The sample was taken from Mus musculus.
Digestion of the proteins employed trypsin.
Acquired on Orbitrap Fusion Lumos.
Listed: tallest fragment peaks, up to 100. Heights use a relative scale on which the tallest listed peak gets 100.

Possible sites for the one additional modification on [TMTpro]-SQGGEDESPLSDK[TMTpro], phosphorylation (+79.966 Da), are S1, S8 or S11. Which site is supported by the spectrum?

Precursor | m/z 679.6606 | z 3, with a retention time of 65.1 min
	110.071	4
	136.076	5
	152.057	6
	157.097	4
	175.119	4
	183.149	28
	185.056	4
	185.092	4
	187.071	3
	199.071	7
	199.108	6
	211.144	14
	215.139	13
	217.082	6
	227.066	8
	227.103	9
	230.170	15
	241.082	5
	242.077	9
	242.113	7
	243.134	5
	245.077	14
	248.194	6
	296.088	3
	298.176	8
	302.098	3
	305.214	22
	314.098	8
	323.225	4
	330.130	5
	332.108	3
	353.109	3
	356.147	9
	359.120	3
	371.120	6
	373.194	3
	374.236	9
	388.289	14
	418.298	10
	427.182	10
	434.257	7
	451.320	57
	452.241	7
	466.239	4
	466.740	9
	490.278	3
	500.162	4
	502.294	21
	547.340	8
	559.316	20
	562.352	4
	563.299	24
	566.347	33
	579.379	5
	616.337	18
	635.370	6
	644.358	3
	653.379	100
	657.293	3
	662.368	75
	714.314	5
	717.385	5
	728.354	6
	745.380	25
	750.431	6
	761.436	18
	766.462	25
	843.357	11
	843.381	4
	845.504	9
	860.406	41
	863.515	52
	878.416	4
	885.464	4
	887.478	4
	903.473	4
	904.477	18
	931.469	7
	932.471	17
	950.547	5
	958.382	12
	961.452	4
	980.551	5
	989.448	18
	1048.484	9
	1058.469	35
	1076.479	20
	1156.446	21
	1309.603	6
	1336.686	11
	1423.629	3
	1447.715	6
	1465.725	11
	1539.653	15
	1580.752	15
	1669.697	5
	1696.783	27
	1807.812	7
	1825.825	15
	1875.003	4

The signal assigned to b4 at 714.314, b5 at 843.357 and b6 at 958.382 is compatible with S1 and not with S8. On the basis of y3 at 653.379, y4 at 766.462 and y5 at 863.515, the site that fits is S1, not S11. Result: site S1, [TMTpro]-S[Phospho]QGGEDESPLSDK[TMTpro].

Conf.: very high
Assignments: 157.097 (int. SP-CO), 183.149 (int. PL-CO), 185.092 (int. SP), 187.071 (int. GE), 199.071 (int. ES-H2O), 211.144 (int. PL), 217.082 (int. ES), 227.066 (int. ED-H2O), 245.077 (int. ED), 298.176 (int. SPL), 302.098 (int. GED), 305.214 (cleaved tag), 314.098 (int. DES-H2O), 332.108 (int. DES), 359.120 (int. GGED), 451.320 (y1), 502.294 (b2-H3PO4), 559.316 (b3-H3PO4), 566.347 (y2), 616.337 (b4-H3PO4), 635.370 (y3-H2O), 653.379 (y3), 657.293 (b3), 714.314 (b4), 745.380 (b5-H3PO4), 766.462 (y4), 843.357 (b5), 845.504 (y5-H2O), 860.406 (b6-H3PO4), 863.515 (y5), 950.547 (y6), 958.382 (b6), 989.448 (b7-H3PO4), 1076.479 (b8-H3PO4), 1156.446 (b8-H2O)